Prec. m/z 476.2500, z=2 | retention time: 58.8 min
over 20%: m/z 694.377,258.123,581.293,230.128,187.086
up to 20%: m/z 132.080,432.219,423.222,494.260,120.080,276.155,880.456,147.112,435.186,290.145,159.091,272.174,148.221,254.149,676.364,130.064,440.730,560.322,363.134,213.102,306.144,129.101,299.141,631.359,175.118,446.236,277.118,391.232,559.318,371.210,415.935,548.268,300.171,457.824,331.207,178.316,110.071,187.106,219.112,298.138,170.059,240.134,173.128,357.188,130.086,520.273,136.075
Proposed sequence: AWISAFEK
Match probability: 99%
PTMs: none
Chemical formula: C46H66N10O12
Calculated mass: 950.4862 Da
Matched intensity: 77%
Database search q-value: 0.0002
From protein: Prokaryotic-type class I peptide chain release factors domain-containing protein (FGENESH: predicted gene_3.249, A0A0K3CBC7)
Protein positions: 45-52
Protein's organism: Rhodotorula toruloides
Precursor neutral mass: 950.485 Da
Residues the ladder does not order: none
What each peak is: y6+ at 694.377, b2+ at 258.123, y5+ at 581.293, a2+ at 230.128, y7-NH3++ at 432.219, y3+ at 423.222, y4+ at 494.260, imm(F) at 120.080, y2+ at 276.155, y7+ at 880.456, y1+ at 147.112, SAFE internal at 435.186, imm(W) at 159.091, WI-CO internal at 272.174, y6-H2O+ at 676.364, y7++ at 440.730, SAF internal at 306.144, y1-H2O+ at 129.101, FE internal at 277.118, b3+ at 371.210, WI internal at 300.171, AF internal at 219.112, y1-NH3+ at 130.086

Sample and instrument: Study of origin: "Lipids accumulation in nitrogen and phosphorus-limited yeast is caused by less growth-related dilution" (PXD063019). Species in the dataset: Yarrowia lipolytica and Rhodotorula toruloides. Sample conditions: strain: IFO0880; material: cells; method: label-free data-dependent acquisition, Orbitrap Fusion Lumos. The digest was prepared with trypsin. Precursors were fragmented using HCD.